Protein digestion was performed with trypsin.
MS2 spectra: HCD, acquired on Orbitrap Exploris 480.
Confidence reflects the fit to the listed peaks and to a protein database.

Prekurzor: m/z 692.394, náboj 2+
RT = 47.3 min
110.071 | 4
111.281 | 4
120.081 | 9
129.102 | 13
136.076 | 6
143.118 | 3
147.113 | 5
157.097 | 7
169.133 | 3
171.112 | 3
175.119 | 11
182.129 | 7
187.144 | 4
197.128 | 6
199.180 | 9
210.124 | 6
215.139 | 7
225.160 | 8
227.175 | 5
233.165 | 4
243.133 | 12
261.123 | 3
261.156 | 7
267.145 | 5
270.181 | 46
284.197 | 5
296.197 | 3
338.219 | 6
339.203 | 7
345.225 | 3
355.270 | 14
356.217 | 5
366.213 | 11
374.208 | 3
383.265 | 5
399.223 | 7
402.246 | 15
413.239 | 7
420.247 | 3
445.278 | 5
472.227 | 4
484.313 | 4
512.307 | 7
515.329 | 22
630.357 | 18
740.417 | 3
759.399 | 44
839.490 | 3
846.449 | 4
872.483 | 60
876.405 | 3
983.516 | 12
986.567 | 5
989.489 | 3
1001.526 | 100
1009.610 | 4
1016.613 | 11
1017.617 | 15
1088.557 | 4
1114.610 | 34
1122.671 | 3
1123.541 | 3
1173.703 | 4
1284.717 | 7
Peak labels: a2 = 129.102 | internal GL-CO = 143.118 | b2 = 157.097 | internal GL = 171.112 | y1 = 175.119 | internal LI-CO = 199.180 | internal IE-CO = 215.139 | internal LI = 227.175 | internal IE = 243.133 | b3 = 270.181 | internal GLI = 284.197 | y3 = 345.225 | a4 = 355.270 | internal LIE = 356.217 | b4 = 383.265 | y4 = 402.246 | internal GLIE = 413.239 | a5 = 484.313 | b5 = 512.307 | y5 = 515.329 | y6 = 630.357 | y7 = 759.399 | y8 = 872.483 | y9-H2O = 983.516 | y9 = 1001.526 | y10 = 1114.610 | y12 = 1284.717
Peptide call: VGLIELEDIGAVR (0.99)
Modifications: none
Calculated monoisotopic mass: 1382.7769 Da
Intensity explained: 71%
Bond coverage: 11 of 12
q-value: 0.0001
Measured neutral mass: 1382.773 Da
Order taken from the database: A11-V12